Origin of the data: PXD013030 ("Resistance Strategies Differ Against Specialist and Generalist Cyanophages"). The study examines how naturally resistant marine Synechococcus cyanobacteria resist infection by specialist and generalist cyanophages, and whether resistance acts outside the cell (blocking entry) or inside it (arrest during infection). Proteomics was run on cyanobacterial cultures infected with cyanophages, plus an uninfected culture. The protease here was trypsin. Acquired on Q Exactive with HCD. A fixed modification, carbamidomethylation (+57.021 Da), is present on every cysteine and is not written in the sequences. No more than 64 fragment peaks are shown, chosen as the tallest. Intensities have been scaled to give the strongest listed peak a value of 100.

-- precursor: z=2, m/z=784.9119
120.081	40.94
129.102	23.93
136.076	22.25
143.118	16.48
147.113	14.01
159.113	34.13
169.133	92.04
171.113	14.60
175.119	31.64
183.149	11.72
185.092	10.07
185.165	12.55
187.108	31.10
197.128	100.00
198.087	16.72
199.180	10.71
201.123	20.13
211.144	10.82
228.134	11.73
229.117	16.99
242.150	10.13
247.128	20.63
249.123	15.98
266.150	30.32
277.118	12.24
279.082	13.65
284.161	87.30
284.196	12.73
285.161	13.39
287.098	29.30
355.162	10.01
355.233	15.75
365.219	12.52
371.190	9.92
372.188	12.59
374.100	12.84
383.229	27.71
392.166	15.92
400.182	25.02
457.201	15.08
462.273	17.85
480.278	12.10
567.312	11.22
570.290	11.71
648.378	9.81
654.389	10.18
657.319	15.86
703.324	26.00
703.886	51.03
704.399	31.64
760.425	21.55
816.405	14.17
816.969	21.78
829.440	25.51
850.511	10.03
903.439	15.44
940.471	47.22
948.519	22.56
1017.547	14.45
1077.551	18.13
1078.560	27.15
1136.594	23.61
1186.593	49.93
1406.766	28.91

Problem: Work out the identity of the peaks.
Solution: 247.128 [y2] | 703.324 [y7] | 816.405 [y8] | 903.439 [y9] | 1186.593 [y12] | 187.108 [b2] | 284.161 [b3] | 383.229 [b4] | 480.278 [b5] | 567.312 [b6] | 229.117 [y2-H2O] | 266.150 [b3-H2O] | 365.219 [b4-H2O] | 462.273 [b5-H2O] | 159.113 [a2] | 355.233 [a4] | 228.134 [internal GLG] | 284.196 [internal LGL] | 287.098 [internal GND] | 371.190 [internal PSVS] | 400.182 [internal LGND]

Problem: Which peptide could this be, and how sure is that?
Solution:
1) SVPVPSVSLGLGNDLD, 0.99

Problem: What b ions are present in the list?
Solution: b2, b3, b4, b5 and b6.

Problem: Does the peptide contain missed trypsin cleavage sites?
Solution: Zero.

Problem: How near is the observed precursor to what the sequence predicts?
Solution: Theory gives m/z 784.9120; the error is then -0.1 ppm.

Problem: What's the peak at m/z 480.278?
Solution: For m/z 480.278, the assignment is b5: the first 5 residues (SVPVP), charge 1+.